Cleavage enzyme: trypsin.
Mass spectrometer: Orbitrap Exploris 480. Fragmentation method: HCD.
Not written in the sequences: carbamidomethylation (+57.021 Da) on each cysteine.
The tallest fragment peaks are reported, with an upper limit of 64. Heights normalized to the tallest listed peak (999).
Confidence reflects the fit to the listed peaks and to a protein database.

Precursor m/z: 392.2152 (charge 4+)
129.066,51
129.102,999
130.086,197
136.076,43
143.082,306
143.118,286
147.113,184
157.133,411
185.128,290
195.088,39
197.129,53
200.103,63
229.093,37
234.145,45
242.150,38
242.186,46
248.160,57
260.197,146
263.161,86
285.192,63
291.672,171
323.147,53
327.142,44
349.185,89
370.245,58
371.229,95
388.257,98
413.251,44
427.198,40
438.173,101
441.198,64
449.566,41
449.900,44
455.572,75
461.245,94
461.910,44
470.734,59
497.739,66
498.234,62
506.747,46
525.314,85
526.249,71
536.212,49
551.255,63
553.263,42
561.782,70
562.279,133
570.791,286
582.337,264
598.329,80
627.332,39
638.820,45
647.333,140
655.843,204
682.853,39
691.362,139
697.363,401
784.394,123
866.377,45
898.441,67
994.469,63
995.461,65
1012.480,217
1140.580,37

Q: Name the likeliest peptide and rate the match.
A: IAAGIKNNSN(+0.98)GHQLK (prob. 99%)

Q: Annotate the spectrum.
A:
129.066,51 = int. AG
129.102,999 = y1-H2O
130.086,197 = y1-NH3
136.076,43 = ?
143.082,306 = int. AA
143.118,286 = ?
147.113,184 = y1
157.133,411 = a2
185.128,290 = b2
195.088,39 = int. GH
197.129,53 = ?
200.103,63 = int. AAG
229.093,37 = int. NN
234.145,45 = ?
242.150,38 = int. QL
242.186,46 = y2-H2O
248.160,57 = ?
260.197,146 = y2
263.161,86 = y4 2+
285.192,63 = ?
291.672,171 = y5 2+
323.147,53 = int. GHQ
327.142,44 = ?
349.185,89 = y6 2+
370.245,58 = y3-H2O
371.229,95 = y3-NH3
388.257,98 = y3
413.251,44 = int. GIKN
427.198,40 = ?
438.173,101 = int. N(+0.98)GHQ
441.198,64 = ?
449.566,41 = ?
449.900,44 = ?
455.572,75 = ?
461.245,94 = y13 3+
461.910,44 = ?
470.734,59 = ?
497.739,66 = y9-H2O 2+
498.234,62 = y9-NH3 2+
506.747,46 = y9 2+
525.314,85 = y4
526.249,71 = ?
536.212,49 = ?
551.255,63 = ?
553.263,42 = ?
561.782,70 = y10-H2O 2+
562.279,133 = y10-NH3 2+
570.791,286 = y10 2+
582.337,264 = y5
598.329,80 = ?
627.332,39 = y11 2+
638.820,45 = ?
647.333,140 = y12-NH3 2+
655.843,204 = y12 2+
682.853,39 = y13-NH3 2+
691.362,139 = y13 2+
697.363,401 = y6
784.394,123 = y7
866.377,45 = ?
898.441,67 = y8
994.469,63 = y9-H2O
995.461,65 = y9-NH3
1012.480,217 = y9
1140.580,37 = y10

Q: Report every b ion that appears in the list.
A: b2.

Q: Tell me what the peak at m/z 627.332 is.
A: The ion at m/z 627.332 is y11 2+, corresponding to the last 11 residues (IKNNSNGHQLK), charge 2+.

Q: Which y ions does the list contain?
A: y1, y2, y3, y4, y5, y6, y7, y8, y9, y10, y11, y12 and y13.